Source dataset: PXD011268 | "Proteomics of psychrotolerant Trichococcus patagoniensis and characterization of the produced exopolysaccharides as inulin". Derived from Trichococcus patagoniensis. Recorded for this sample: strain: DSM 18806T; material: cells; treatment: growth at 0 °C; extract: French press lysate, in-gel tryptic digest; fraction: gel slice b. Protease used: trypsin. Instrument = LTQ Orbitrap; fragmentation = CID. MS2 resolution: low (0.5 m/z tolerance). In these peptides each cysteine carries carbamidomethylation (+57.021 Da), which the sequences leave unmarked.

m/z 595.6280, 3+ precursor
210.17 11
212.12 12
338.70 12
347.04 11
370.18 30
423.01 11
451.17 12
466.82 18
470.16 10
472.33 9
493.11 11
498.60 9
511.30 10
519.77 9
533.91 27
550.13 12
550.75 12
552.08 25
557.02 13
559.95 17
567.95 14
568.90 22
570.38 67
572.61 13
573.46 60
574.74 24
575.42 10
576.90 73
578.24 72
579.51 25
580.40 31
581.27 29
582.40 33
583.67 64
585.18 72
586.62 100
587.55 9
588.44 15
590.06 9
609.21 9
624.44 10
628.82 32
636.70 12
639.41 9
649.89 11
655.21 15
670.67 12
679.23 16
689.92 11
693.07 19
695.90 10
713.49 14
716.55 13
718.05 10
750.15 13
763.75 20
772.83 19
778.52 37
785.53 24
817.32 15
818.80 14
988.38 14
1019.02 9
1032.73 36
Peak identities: no ion series assigned
Peptide call: unassigned